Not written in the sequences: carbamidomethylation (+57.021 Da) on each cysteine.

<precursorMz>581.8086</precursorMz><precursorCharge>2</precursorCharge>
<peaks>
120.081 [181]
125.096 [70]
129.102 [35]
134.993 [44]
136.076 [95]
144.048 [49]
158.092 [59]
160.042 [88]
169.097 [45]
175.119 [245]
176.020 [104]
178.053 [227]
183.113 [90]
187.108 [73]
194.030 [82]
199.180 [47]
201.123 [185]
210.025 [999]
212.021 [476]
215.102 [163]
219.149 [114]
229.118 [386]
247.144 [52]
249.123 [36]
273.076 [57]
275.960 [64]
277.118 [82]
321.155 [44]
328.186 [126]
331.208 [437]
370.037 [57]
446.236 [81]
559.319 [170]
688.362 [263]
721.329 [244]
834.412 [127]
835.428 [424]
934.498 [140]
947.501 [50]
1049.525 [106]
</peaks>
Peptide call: LDVFEIDGVR, high
Modifications: none; Elemental formula: C52H83N13O17; Monoisotopic mass: 1161.6030 Da; Precursor error: -0.3 ppm; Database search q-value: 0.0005; Protein: Fibrinogen C-terminal domain-containing protein (A0A1I8J3T0); Location: 47-56; Taxon: Macrostomum lignano; Residues the ladder does not order: G8-V9
Peak annotations: 175.119 = y1, 331.208 = y3, 446.236 = y4, 559.319 = y5, 688.362 = y6, 835.428 = y7, 934.498 = y8, 1049.525 = y9, 229.118 = b2, 328.186 = b3, 158.092 = y1-NH3, 201.123 = a2, 187.108 = int. DV-CO, 215.102 = int. DV, 219.149 = int. VF-CO, 247.144 = int. VF, 249.123 = int. FE-CO, 277.118 = int. FE, 120.081 = imm(F)

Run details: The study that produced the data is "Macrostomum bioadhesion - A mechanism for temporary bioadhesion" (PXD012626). The sample was sourced from Macrostomum lignano. Conditions of this sample: strain: DV1; material: adhesive footprints. Enzyme: trypsin. MS2 spectra: HCD, acquired on Q Exactive.